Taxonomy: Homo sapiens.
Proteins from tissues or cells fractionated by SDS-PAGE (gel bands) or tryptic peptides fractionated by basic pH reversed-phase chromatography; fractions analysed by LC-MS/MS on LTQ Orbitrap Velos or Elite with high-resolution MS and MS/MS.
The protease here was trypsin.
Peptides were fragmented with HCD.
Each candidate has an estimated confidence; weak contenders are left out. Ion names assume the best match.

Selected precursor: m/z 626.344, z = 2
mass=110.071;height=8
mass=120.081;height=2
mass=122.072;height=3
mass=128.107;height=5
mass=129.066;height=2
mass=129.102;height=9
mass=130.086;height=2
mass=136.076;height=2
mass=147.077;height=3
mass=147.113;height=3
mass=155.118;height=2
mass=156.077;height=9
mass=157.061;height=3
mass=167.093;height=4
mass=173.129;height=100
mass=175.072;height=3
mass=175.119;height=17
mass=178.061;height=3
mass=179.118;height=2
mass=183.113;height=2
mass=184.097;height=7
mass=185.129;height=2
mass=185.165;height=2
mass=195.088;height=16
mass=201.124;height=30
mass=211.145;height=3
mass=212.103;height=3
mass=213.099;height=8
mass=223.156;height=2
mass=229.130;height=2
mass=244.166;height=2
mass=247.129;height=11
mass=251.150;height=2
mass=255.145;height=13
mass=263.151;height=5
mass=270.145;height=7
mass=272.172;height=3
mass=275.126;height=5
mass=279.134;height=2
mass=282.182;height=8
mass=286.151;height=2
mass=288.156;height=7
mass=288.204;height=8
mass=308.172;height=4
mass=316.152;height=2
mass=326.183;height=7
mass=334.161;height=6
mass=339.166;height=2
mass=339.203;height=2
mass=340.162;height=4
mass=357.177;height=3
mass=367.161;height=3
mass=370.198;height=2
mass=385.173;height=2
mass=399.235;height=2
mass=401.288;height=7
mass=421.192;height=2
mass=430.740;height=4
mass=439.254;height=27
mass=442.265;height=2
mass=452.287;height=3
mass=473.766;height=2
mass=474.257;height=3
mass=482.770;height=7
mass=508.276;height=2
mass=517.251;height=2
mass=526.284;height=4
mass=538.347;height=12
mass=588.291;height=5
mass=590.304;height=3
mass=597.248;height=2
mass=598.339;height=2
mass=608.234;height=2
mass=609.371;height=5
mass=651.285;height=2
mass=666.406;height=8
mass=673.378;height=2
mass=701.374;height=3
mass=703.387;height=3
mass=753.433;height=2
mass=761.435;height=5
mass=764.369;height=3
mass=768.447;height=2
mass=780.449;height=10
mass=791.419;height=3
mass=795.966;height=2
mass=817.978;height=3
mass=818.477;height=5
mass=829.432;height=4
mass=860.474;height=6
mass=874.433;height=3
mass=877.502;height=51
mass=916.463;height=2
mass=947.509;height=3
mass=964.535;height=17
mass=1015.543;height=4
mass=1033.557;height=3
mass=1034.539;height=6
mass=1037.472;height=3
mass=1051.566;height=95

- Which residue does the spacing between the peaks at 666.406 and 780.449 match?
  The separation is 114.043, consistent with asparagine (N) at residue mass 114.043.

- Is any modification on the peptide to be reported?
  No modification to report.

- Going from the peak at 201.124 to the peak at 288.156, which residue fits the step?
  The distance between the peaks is 87.032, which fits the residue mass of serine (S), 87.032.

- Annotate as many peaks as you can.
  175.119: y_1 +R, 288.204: y_2 +L, 401.288: y_3 +L, 538.347: y_4 +H, 666.406: y_5 +Q, 780.449: y_6 +N, 877.502: y_7 +P, 439.254: y_7²⁺, 964.535: y_8 +S, 482.770: y_8²⁺, 1051.566: y_9 +S, 526.284: y_9²⁺, 201.124: b_2 +TV, 288.156: b_3 +S, 860.474: y_7-NH3, 430.740: y_7-NH3²⁺, 947.509: y_8-NH3, 473.766: y_8-H2O²⁺, 474.257: y_8-NH3²⁺, 1033.557: y_9-H2O, 1034.539: y_9-NH3, 183.113: b_2-H2O, 270.145: b_3-H2O, 357.177: b_4-H2O, 173.129: a_2, 147.077: internal SS-CO, 157.061: internal SS-H2O, 175.072: internal SS, 212.103: internal PN, 223.156: internal HL-CO, 251.150: internal HL, 340.162: internal PNQ, 590.304: internal PNQHL, 703.387: internal PNQHLL, 110.071: H immonium

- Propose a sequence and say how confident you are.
  TVSSPNQHLLR
Posterior probability: 99%

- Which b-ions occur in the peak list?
  b2 and b3.

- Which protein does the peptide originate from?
  Ryanodine receptor 2 (RYR2, Q92736), residues 740 to 750.

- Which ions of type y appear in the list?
  y1, y2, y3, y4, y5, y6, y7, y8 and y9.

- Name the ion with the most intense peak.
  The peak at m/z 173.129 comes from a_2, that is, the first 2 residues (TV), charge 1+, minus CO.